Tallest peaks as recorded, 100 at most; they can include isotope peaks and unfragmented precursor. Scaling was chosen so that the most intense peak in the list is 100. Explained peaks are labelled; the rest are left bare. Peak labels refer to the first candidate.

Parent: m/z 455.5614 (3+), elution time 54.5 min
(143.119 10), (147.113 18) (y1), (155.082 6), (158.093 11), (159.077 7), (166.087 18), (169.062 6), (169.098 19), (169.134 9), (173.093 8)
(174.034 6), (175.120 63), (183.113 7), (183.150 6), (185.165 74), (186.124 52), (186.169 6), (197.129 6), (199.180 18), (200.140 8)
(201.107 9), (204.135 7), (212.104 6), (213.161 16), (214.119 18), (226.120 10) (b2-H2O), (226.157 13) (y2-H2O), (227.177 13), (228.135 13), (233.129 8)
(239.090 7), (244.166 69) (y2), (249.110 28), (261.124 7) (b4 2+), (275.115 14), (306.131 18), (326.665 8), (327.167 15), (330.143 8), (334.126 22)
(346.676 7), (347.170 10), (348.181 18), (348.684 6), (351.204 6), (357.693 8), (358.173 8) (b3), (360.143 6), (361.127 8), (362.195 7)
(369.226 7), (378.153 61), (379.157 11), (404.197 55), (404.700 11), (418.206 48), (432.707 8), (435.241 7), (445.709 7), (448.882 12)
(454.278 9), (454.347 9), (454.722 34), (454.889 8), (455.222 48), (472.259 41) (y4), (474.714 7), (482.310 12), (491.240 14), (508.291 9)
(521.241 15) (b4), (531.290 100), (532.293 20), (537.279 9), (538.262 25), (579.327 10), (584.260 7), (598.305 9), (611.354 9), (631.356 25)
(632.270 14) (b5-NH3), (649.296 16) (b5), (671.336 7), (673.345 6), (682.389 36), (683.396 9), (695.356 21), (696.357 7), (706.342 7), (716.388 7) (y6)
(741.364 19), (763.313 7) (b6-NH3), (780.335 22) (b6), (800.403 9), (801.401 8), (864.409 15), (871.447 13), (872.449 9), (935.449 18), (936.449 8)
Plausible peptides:
  KDNYQMLPMPK (0.99)
Modified residues: none | Error: -0.3 ppm | Protein's organism: Chlamydomonas reinhardtii | Neutral mass: 1363.662 Da | Residues the ladder does not order: K1-N3, P8-M9

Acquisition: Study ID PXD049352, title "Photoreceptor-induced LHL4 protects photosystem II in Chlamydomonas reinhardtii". Material from Chlamydomonas reinhardtii was analysed. Proteolytic enzyme: trypsin. Mass spectrometer: Orbitrap Exploris 480.